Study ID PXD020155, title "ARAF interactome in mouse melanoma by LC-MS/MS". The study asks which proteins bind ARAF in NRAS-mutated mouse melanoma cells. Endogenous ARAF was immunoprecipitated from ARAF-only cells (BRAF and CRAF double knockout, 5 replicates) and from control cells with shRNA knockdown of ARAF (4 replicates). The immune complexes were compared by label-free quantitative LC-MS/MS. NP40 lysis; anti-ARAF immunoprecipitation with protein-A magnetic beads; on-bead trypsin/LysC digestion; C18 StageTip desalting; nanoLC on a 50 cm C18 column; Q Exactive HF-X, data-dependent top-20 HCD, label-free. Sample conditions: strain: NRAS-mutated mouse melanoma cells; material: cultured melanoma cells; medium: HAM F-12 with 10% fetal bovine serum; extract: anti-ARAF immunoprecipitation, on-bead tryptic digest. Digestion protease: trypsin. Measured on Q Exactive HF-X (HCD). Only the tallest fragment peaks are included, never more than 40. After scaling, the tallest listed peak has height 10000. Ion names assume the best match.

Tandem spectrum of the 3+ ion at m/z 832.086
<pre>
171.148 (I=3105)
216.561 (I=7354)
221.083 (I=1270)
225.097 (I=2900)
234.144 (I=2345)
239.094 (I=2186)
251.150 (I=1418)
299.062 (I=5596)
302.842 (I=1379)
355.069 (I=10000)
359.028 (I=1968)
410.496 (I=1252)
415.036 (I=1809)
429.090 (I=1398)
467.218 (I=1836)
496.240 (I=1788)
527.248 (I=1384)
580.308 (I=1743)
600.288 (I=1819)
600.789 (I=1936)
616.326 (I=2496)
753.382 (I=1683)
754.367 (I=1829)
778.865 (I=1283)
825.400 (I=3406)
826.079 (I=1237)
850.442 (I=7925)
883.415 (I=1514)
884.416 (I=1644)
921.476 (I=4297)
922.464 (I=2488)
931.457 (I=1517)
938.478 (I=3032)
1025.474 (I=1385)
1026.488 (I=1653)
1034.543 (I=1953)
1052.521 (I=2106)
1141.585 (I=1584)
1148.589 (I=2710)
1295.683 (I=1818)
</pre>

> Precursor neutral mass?
2493.236 Da, from (m/z − 1.00728) × 3.

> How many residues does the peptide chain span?
Its length is 23 residues.

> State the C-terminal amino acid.
Residue: lysine (K).

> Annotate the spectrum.
- 225.097: b2
- 234.144: y2
- 467.218: b4
- 580.308: b5
- 600.288: b11++
- 600.789: b11++ M+1
- 616.326: y6
- 753.382: y7
- 754.367: b7
- 778.865: y14++
- 825.400: b8
- 826.079: precursor-H2O+++
- 850.442: y8
- 921.476: y9
- 931.457: b17-NH3++
- 938.478: b9
- 1034.543: y10
- 1052.521: b10
- 1148.589: y11
- 1295.683: y12

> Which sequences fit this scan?
HSLEISSALNM[Oxidation]FNIAPHGPDISK
ID confidence: near certain, 99%
Other candidates: nothing close